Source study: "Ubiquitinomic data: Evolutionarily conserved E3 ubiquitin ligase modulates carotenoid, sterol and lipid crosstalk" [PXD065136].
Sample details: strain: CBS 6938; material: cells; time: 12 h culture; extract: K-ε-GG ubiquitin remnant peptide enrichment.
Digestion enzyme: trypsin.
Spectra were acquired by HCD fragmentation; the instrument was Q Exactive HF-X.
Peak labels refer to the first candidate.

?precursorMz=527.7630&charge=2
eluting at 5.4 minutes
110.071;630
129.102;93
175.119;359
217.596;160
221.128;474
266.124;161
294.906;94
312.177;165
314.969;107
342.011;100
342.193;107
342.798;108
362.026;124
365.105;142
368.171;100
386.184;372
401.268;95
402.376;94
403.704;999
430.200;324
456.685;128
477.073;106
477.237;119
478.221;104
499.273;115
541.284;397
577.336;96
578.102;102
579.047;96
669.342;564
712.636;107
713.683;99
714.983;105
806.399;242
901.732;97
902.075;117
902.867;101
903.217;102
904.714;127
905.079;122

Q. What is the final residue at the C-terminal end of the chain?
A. R, arginine.

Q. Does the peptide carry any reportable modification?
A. No reportable modification.

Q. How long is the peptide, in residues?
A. Residue count: 8.

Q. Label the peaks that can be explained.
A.
| m/z | ion |
|---|---|
| 175.12 | y1 +R |
| 312.18 | y2 +H |
| 541.28 | y4 +TQ |
| 669.34 | y5 +Q |
| 806.40 | y6 +H |
| 403.70 | y6²⁺ |
| 477.24 | y7²⁺ +F |
| 386.18 | b3 +TFH |
| 368.17 | b3-H2O |
| 221.13 | a2 |
| 266.12 | internal-HQ |
| 110.07 | imm. H |

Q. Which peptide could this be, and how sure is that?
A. TFHQTQHR
How sure: 99%

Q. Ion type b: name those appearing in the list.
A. b3.

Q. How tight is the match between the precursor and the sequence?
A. The calculated m/z is 527.7625, so the error is +1.0 ppm.

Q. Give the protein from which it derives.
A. Kinetochore protein nuf2 (A0A0F7SPC7), residues 322 to 329.